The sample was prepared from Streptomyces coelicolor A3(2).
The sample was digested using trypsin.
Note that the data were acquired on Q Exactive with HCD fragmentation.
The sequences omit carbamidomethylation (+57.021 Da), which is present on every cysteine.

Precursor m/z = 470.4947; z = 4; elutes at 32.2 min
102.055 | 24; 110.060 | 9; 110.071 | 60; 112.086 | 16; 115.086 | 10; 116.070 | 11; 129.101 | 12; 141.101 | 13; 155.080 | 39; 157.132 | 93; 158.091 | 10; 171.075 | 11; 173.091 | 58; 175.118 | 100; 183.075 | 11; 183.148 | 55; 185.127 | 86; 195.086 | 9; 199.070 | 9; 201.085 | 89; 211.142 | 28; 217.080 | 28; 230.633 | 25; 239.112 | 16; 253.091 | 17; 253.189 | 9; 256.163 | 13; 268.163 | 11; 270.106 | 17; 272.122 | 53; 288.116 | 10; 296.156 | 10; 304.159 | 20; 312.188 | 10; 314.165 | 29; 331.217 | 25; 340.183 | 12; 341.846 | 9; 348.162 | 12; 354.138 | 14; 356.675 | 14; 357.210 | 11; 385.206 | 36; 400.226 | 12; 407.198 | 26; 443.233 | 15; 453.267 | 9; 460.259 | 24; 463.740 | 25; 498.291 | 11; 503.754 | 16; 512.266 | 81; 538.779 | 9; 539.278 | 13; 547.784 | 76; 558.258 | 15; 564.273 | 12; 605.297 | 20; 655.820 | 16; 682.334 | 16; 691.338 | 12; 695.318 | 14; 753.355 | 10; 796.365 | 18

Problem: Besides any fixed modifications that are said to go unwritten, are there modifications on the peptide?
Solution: No.

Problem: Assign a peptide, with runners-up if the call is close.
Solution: LAEALATDAPLTHDERR
Estimated confidence: 99%

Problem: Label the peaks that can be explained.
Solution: 102.055 imm(E), 110.071 imm(H), 112.086 imm(R-NH3), 155.080 internal AT-H2O, 157.132 a2+, 158.091 y1-NH3+, 173.091 internal AT, 175.118 y1+, 183.075 internal AE-H2O, 183.148 internal PL-CO, 185.127 b2+, 199.070 internal TD-H2O, 201.085 internal AE, 211.142 internal PL, 217.080 internal TD, 230.633 y3++, 239.112 internal TH, 253.091 internal HD, 256.163 internal ALA, 270.106 internal ATD-H2O, 272.122 internal AEA, 288.116 internal ATD, 296.156 b3-H2O+, 312.188 internal PLT, 314.165 b3+, 331.217 y2+, 341.846 y8+++, 348.162 y5-NH3++, 354.138 internal THD, 356.675 y5++, 357.210 a4+, 385.206 b4+, 407.198 y6++, 443.233 y3-NH3+, 460.259 y3+, 463.740 y7++, 498.291 b5+, 503.754 y8-NH3++, 512.266 y8++, 538.779 y9-H2O++, 547.784 y9++, 558.258 y4-NH3+, 564.273 internal PLTHD, 605.297 y10++, 655.820 y11++, 682.334 y12-H2O++, 691.338 y12++, 695.318 y5-NH3+, 796.365 y6-NH3+

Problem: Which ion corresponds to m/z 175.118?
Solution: mz=175.118; ion=y1+; description=the last residue (R), charge 1+

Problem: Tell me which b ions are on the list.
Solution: b2, b3, b4 and b5.

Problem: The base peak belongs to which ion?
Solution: That's y1+ at m/z 175.118, in other words the last residue (R), charge 1+.